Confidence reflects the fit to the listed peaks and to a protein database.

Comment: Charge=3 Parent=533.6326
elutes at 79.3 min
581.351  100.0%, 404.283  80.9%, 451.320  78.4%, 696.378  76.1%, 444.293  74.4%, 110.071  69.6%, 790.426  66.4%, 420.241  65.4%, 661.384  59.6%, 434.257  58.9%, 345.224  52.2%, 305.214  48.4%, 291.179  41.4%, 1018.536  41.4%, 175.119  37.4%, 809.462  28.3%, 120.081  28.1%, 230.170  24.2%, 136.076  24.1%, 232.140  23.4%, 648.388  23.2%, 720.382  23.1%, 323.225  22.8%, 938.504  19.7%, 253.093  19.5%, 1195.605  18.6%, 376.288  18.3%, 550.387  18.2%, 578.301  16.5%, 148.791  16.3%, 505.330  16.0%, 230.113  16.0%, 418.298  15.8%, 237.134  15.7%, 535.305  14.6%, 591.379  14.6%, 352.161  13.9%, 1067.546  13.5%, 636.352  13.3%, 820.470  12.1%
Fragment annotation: 175.119: y1 +R, 232.140: y2 +G, 345.224: y3 +I, 444.293: y4 +V, 581.351: y5 +H, 291.179: y5++, 696.378: y6 +D, 809.462: y7 +I, 938.504: y8 +E, 1067.546: y9 +E, 1195.605: y10 +Q, 404.283: b1 +[+304.2071]-V, 661.384: b3 +QE, 790.426: b4 +E, 1018.536: b6 +ID, 578.301: b7++ +H, 376.288: a1, 237.134: internal-HV, 253.093: internal-DH, 352.161: internal-DHV, 110.071: immonium H, 305.214: tag ion
Match: [+304.2071]-VQEEIDHVIGR (99%)
Modifications: a TMTpro tag on the N-terminus
Chemical formula: C63[13C]7H116N18[15N]2O22
Monoisotopic mass: 1597.8749 Da
Intensity explained: 66%
Bond coverage: 10 of 10
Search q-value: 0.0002
Organism: Mus musculus
Precursor neutral mass: 1597.876 Da
Stretches of unproven order: none

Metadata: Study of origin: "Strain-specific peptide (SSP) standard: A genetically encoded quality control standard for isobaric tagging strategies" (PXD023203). Sample organism: Mus musculus. Experimental condition: material: liver; mixed channels: liver from 8 mouse strains (129S1/SvImJ, A/J, C57BL/6J, CAST/EiJ, NOD/ShiLtJ, NZO/HlLtJ, PWK/PhJ, WSB/EiJ). The protease used was trypsin. Fragmentation by HCD; spectra measured on Orbitrap Eclipse.